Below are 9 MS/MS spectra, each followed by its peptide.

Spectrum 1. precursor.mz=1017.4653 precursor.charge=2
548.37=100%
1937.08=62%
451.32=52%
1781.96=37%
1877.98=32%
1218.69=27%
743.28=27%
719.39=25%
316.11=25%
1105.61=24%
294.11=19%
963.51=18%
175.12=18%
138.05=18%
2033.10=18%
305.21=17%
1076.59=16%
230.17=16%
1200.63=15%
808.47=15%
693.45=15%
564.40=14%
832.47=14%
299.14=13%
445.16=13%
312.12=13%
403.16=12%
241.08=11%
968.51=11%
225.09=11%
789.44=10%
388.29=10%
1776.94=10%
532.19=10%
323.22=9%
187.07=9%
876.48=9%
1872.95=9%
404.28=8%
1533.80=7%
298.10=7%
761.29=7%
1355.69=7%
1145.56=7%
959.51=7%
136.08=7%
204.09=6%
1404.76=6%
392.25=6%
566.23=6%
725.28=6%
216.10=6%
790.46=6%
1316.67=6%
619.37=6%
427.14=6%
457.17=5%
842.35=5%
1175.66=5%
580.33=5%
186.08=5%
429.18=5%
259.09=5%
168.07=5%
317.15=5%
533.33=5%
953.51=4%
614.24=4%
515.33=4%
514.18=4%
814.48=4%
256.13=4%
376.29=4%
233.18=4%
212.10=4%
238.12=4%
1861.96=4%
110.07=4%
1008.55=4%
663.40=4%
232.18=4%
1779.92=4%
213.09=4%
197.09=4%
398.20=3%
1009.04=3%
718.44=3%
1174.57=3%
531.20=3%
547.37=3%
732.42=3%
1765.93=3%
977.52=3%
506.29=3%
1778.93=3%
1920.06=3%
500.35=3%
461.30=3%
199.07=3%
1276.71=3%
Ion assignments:
ion	m/z
y1	451.32
y2	548.37
y3	663.40
y8	1174.57
b2	259.09
b3	316.11
b4	445.16
b5	532.19
b7	761.29
y4-H3PO4	732.42
y5-H3PO4	789.44
y6-H3PO4	876.48
y7-H3PO4	963.51
y8-H3PO4	1076.59
y9-H3PO4	1175.66
y10-H3PO4	1276.71
y11-H3PO4	1404.76
b2-H2O	241.08
b3-H2O	298.10
b4-H2O	427.14
b5-H2O	514.18
b7-H2O	743.28
b8-H2O	842.35
internal SQT-H2O	299.14
internal SQT	317.15
whole tag	305.21
Peptide call: [Acetyl]-SEGESQTVLSSGS[Phospho]DPK[TMTpro]
Chance of being right: 0.85
Close rivals: [Acetyl]-SEGESQTVLSS[Phospho]GSDPK[TMTpro] 0.10

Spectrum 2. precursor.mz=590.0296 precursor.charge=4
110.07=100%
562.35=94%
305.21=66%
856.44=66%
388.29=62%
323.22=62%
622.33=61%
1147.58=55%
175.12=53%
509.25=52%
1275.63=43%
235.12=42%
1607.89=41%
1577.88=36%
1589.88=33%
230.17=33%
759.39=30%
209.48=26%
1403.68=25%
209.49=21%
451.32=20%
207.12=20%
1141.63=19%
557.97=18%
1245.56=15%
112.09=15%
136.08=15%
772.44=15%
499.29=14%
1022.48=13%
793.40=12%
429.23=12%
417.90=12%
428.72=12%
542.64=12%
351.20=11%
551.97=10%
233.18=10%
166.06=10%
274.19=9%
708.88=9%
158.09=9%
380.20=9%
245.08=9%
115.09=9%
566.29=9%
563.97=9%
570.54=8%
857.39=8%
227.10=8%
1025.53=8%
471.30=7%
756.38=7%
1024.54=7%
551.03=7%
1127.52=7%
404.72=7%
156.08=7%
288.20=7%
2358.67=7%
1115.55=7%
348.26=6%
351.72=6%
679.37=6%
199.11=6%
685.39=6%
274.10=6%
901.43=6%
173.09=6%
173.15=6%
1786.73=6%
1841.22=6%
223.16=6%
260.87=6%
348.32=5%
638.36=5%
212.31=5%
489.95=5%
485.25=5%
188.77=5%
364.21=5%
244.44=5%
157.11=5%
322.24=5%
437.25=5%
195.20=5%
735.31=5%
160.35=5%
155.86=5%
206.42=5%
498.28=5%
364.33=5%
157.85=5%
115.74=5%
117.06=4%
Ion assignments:
ion	m/z
y1	175.12
y4	509.25
y5	622.33
y6	759.39
y6++	380.20
y7	856.44
y7++	428.72
y1-H2O	157.11
y1-NH3	158.09
b4-H3PO4++	351.20
b5-H3PO4	772.44
b6-H3PO4++	437.25
b10-H3PO4	1275.63
b11-H3PO4	1403.68
internal SAD	274.10
imm. H	110.07
imm. R-NH3	112.09
imm. Y	136.08
whole tag	305.21
y7++ 13C	429.23
Peptide call: [TMTpro]-GRNS[Phospho]ATSADEQPHIGNYR
Chance of being right: 0.98

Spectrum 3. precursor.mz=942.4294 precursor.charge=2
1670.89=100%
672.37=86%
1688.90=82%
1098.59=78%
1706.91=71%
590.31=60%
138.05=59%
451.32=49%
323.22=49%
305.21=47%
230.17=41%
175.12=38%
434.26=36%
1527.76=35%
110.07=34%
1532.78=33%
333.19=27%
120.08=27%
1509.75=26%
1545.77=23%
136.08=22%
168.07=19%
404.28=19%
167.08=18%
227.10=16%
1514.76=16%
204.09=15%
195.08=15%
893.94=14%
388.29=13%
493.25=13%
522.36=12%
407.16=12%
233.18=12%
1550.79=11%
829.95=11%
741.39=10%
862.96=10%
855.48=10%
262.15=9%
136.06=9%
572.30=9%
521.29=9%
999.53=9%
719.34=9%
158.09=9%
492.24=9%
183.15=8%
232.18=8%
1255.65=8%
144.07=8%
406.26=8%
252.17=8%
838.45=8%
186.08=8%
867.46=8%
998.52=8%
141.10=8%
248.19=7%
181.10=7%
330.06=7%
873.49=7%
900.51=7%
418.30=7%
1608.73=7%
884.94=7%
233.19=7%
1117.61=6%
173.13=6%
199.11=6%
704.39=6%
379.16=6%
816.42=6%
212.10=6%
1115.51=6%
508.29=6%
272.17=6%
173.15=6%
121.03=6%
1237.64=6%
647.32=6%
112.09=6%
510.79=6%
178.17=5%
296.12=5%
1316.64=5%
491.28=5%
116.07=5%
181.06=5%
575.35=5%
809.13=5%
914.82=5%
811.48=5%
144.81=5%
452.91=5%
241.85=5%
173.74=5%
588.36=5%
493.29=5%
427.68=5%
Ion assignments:
ion	m/z
y1	175.12
y2	262.15
y3	333.19
y6	672.37
b1	434.26
b2	521.29
y1-NH3	158.09
y7-H3PO4	741.39
y10-H3PO4	1098.59
b3-H3PO4	590.31
a1	406.26
a2	493.29
imm. R-NH3	112.09
imm. F	120.08
whole tag	305.21
Peptide call: [TMTpro]-ESS[Phospho]PFLS[Phospho]PLEASR
Chance of being right: 0.98

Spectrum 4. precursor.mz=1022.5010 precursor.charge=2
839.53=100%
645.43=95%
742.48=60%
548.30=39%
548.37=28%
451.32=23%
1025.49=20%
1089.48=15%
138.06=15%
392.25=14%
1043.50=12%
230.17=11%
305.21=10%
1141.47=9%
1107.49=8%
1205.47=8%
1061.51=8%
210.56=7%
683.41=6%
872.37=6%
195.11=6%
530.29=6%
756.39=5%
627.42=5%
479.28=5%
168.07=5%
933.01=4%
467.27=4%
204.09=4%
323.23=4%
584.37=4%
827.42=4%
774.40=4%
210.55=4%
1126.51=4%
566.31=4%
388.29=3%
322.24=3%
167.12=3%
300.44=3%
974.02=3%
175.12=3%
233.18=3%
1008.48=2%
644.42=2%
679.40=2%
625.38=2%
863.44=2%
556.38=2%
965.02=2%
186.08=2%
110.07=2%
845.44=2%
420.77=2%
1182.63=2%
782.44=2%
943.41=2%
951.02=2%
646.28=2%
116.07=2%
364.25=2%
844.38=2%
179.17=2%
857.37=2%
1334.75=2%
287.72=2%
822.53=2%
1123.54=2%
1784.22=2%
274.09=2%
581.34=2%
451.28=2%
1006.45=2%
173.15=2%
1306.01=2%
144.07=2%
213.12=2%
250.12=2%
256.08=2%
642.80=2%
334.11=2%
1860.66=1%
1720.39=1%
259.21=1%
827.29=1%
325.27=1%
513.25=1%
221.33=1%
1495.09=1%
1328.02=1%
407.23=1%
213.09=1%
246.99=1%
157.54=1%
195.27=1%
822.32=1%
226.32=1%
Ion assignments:
ion	m/z
y1	451.32
y2	548.37
y3	645.43
y4	742.48
y5	839.53
b1	392.25
b2	479.28
b3	646.28
b5	872.37
b6	943.41
b8	1205.47
y3-H2O	627.42
b3-H3PO4	548.30
b5-H3PO4	774.40
b6-H3PO4	845.44
b8-H3PO4	1107.49
b8-CH4SO	1141.47
a1	364.25
a2	451.28
a5	844.38
internal PP-CO	167.12
internal PP	195.11
internal DP	213.09
internal AM[Oxidation]D	334.11
whole tag	305.21
Peptide call: [TMTpro]-SSS[Phospho]PEAM[Oxidation]DPPPPK[TMTpro]
Chance of being right: 0.99

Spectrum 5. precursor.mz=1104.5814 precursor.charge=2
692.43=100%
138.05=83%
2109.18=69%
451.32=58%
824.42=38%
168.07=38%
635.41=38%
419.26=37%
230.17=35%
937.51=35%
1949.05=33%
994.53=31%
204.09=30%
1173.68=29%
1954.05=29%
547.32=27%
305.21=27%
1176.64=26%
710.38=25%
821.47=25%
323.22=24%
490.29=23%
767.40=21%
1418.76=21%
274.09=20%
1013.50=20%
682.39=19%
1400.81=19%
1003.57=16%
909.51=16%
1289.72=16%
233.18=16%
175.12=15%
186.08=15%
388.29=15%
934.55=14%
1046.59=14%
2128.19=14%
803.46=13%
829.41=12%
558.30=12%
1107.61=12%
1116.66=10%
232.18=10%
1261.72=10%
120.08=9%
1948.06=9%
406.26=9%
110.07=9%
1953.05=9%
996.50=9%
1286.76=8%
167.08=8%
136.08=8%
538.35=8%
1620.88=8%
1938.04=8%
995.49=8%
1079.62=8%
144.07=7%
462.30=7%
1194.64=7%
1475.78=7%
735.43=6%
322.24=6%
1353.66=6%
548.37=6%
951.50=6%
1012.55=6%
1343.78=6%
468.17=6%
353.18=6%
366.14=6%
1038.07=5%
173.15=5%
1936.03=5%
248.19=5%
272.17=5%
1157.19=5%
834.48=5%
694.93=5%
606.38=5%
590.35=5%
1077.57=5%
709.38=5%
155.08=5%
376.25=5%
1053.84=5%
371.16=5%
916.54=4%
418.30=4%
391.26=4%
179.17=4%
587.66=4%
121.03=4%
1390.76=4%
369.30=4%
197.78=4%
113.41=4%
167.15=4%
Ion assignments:
ion	m/z
y1	451.32
y2	538.35
y3	635.41
y4	692.43
y5	821.47
y6	934.55
b1	419.26
b2	490.29
b3	547.32
b4	710.38
b5	767.40
b6	824.42
b7	937.51
b8	994.53
b9	1107.61
y5-H2O	803.46
y6-H2O	916.54
y7-H3PO4	1003.57
y8-H3PO4	1116.66
y9-H3PO4	1173.68
y10-H3PO4	1286.76
y11-H3PO4	1343.78
y12-H3PO4	1400.81
y14-H3PO4	1620.88
b10-H3PO4	1176.64
b11-H3PO4	1289.72
b12-H3PO4	1418.76
b13-H3PO4	1475.78
a1	391.26
a2	462.30
a4	682.39
a7	909.51
a9	1079.62
internal GP	155.08
internal EGPS	371.16
imm. Y	136.08
whole tag	305.21
Peptide call: [TMTpro]-NAGYGGLGLS[Phospho]IEGPSK[TMTpro]
Chance of being right: 0.99

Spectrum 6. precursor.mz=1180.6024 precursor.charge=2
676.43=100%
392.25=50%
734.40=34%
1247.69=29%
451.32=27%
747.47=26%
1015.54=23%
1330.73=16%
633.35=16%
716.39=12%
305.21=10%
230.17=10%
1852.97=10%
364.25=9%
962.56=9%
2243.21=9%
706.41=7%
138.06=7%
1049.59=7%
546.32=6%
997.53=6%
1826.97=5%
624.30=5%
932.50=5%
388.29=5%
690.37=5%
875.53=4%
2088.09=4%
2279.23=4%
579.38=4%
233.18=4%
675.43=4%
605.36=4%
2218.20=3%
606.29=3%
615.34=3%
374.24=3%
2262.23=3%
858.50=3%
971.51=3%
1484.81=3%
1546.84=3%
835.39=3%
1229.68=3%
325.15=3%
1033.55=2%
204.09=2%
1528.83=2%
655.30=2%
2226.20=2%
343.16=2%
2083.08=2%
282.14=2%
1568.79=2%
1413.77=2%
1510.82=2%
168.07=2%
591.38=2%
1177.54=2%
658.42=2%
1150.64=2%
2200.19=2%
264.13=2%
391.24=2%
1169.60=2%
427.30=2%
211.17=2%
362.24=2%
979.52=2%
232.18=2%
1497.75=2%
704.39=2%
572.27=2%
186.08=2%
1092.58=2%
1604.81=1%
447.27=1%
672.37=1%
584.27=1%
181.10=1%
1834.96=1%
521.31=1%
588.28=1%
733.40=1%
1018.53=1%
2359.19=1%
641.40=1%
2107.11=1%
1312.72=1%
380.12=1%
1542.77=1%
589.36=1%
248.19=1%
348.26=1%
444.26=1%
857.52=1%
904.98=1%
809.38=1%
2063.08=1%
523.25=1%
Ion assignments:
ion	m/z
y1	451.32
y2	579.38
y3	676.43
y4	747.47
y5	875.53
y6	962.56
y7	1049.59
y8	1150.64
y9	1247.69
b1	392.25
b3	546.32
b4	633.35
b5	734.40
b7	932.50
y3-H2O	658.42
y5-NH3	858.50
y9-H2O	1229.68
y10-H3PO4	1330.73
y12-H3PO4	1528.83
b4-H2O	615.34
b5-H2O	716.39
b8-H3PO4	1015.54
a1	364.25
a4	605.36
a5	706.41
internal PGST	343.16
internal PTT[Phospho]	380.12
internal PTSSQA	572.27
whole tag	305.21
Peptide call: [TMTpro]-SPGSTPTT[Phospho]PTSSQAPQK[TMTpro]
Chance of being right: 0.98

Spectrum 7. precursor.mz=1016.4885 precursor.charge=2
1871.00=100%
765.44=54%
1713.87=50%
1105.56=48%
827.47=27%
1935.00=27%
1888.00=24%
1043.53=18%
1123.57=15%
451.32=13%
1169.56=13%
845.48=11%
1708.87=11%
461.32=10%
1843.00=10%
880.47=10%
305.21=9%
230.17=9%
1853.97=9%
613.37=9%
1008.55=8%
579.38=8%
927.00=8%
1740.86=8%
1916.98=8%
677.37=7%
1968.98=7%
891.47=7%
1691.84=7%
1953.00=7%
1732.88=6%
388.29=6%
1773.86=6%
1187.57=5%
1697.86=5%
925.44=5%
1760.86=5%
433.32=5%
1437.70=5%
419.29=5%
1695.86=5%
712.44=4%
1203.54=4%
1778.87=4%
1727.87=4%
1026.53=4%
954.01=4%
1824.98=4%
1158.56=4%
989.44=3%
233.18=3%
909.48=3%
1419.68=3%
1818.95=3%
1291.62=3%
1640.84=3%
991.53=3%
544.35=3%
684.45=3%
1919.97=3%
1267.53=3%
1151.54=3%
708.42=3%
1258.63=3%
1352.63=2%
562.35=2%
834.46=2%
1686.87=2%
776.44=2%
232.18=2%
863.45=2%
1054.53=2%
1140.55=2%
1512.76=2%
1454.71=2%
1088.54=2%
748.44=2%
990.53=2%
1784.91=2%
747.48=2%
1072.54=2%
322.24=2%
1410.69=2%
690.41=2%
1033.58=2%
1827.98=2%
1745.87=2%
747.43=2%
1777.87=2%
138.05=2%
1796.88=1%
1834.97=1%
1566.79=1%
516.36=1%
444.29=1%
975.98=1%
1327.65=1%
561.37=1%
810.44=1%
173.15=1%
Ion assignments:
ion	m/z
y1	451.32
y6	1043.53
b5	989.44
b5-H3PO4	891.47
b5-CH4SO	925.44
whole tag	305.21
Peptide call: [TMTpro]-EM[Oxidation]RAT[Phospho]SEDFNK[TMTpro]
Chance of being right: 0.85

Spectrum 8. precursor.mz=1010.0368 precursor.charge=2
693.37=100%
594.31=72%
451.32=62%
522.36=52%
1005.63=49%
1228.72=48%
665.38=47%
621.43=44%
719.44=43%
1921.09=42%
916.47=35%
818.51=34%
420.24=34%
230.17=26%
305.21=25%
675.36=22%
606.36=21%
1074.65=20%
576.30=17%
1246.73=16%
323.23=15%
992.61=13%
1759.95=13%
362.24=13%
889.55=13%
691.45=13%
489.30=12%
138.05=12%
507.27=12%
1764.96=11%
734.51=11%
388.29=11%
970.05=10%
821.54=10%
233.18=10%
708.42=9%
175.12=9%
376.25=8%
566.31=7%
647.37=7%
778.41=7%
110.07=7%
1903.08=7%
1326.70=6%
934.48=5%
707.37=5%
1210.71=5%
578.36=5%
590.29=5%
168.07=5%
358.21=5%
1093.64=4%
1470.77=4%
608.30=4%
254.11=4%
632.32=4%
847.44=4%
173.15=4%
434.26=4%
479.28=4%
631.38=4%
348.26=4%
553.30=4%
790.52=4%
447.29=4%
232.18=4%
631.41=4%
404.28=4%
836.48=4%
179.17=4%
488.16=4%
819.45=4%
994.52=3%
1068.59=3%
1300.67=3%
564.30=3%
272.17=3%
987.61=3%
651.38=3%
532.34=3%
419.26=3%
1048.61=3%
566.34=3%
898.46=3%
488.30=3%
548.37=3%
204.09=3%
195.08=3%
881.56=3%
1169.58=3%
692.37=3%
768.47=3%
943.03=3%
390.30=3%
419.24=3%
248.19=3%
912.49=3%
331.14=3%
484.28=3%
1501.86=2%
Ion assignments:
ion	m/z
y1	451.32
y2	522.36
y3	621.43
y4	734.51
y5	821.54
y7	1005.63
y10	1326.70
b1	420.24
b2	507.27
b3	594.31
b4	693.37
b6	847.44
y7-H2O	987.61
y8-H3PO4	1074.65
y9-H3PO4++	566.34
y10-H3PO4	1228.72
y13-H3PO4	1501.86
b3-H2O	576.30
b4-H2O	675.36
b7-H3PO4	916.47
b11-H3PO4	1300.67
b13-H3PO4	1470.77
a2	479.28
a3	566.31
a4	665.38
a6	819.45
internal PSSIV	484.28
whole tag	305.21
Peptide call: [TMTpro]-DSSVPGS[Phospho]PSSIVAK[TMTpro]
Chance of being right: 0.98

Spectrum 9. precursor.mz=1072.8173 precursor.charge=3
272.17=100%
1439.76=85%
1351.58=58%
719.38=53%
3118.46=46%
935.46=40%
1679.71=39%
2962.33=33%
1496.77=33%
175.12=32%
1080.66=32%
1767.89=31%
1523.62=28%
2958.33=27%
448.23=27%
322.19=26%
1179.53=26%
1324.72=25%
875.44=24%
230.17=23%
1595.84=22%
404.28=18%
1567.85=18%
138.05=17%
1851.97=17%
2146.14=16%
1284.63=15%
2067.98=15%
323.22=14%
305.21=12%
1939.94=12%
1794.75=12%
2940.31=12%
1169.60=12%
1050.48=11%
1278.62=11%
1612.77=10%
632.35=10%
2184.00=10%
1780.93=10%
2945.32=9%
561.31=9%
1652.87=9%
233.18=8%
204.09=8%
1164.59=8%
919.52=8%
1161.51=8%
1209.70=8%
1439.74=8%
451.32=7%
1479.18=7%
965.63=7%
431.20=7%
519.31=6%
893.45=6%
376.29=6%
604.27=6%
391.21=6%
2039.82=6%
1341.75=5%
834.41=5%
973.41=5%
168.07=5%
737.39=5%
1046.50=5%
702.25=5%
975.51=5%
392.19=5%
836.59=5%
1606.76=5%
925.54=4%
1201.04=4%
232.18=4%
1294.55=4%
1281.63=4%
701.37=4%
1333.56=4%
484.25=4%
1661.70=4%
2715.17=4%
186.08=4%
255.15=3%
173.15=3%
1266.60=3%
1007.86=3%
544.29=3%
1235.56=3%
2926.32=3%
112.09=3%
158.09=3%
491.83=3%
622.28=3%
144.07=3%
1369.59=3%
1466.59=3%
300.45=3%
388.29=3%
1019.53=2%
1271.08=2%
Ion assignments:
ion	m/z
y1	175.12
y2	322.19
b1	404.28
b2	836.59
b3	965.63
b4	1080.66
b5	1209.70
b6	1324.72
b7	1439.76
b8	1496.77
b9	1595.84
b10	1652.87
b11	1767.89
b13	1939.94
b15	2184.00
y1-NH3	158.09
y3-H3PO4	391.21
y4-H3PO4	448.23
y5-H3PO4	561.31
y6-H3PO4	632.35
y7-H3PO4	719.38
y8-H3PO4	834.41
y9-H3PO4	935.46
y10-H3PO4	1050.48
y11-H3PO4	1179.53
y12-H3PO4	1294.55
y13-H3PO4	1351.58
y14-H3PO4	1466.59
y15-H3PO4	1523.62
y17-H3PO4	1679.71
y18-H3PO4	1794.75
y23-H3PO4	2715.17
b11-H2O++	875.44
b18-NH3++	1235.56
a1	376.29
a9	1567.85
imm. R-NH3	112.09
whole tag	305.21
Peptide call: [TMTpro]-VK[TMTpro]EDEDDGVGDGDEDTDSAIGS[Phospho]FR
Chance of being right: 0.99

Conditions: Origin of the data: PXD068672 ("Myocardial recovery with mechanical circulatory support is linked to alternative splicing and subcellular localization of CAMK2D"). The sample was taken from Homo sapiens. SP3 digestion with Lys-C/trypsin, serial TiO2 then Fe-NTA phosphopeptide enrichment, TMTpro labelling, high-pH reversed-phase fractionation into 12 fractions, nanoLC C18 on Q Exactive HF-X, MS2 by HCD. Proteolytic enzyme: trypsin. The spectra were recorded on Q Exactive HF-X. Fragments with a clear isotope pattern were recalculated as singly charged ions.